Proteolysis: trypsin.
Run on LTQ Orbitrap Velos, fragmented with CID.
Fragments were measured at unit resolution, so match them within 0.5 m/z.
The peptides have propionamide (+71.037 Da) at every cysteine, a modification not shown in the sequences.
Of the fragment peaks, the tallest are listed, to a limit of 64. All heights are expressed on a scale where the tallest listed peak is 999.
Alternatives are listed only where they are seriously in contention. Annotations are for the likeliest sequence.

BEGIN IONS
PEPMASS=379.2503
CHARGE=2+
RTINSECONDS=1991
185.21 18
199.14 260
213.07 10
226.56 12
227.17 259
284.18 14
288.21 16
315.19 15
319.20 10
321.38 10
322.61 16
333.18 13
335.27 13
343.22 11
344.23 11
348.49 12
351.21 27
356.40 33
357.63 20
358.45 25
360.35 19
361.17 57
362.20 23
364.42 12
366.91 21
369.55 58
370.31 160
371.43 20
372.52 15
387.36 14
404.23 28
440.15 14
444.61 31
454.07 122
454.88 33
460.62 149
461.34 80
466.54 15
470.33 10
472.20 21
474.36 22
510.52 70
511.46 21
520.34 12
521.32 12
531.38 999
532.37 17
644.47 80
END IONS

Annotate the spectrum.
474.36 y4, 531.38 y5, 644.47 y6, 227.17 b2, 199.14 a2, 532.37 y5 iso1

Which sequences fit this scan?
ILGSVLR (95%)